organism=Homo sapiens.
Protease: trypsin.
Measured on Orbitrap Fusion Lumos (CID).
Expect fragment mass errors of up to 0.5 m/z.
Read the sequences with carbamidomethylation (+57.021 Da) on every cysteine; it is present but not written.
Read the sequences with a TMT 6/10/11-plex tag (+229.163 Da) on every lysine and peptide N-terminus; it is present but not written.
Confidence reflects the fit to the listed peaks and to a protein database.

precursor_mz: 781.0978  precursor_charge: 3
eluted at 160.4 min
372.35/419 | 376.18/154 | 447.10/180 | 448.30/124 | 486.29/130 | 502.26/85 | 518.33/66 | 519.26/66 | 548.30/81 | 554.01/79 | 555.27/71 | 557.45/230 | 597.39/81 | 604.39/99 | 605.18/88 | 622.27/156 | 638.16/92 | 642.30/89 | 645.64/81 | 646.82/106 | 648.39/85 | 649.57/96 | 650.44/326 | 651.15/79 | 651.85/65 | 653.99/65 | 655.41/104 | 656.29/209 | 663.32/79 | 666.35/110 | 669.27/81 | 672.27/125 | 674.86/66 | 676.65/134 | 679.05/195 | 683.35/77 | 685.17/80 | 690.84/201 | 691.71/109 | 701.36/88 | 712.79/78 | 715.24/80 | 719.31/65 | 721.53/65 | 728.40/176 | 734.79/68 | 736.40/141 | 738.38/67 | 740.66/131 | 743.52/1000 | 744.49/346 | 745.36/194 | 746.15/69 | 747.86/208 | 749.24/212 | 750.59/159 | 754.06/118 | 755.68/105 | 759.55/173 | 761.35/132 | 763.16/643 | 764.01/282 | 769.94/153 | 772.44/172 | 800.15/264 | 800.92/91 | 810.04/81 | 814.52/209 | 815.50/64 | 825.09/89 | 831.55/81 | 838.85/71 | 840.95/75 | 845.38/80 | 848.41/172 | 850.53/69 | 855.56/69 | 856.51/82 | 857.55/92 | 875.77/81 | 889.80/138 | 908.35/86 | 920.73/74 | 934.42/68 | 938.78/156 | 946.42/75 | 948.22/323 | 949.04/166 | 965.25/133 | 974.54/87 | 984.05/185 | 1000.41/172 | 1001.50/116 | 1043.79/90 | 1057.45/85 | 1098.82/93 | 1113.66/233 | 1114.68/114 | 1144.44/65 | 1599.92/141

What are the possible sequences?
{"NPEMLWLWGELPQAAK": "99%"}

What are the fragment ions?
372.35 y5^2 | 376.18 y1 | 518.33 y3 | 650.44 b8^2 | 679.05 b9^2 | 683.35 b4-18 | 701.36 b4 | 743.52 y5 | 744.49 y5 13C | 800.15 b11^2 | 814.52 b5 | 815.50 b5 13C | 848.41 b12^2 | 856.51 y6 | 948.22 b14^2 | 974.54 b15-18^2 | 1113.66 b7 | 1114.68 b7 13C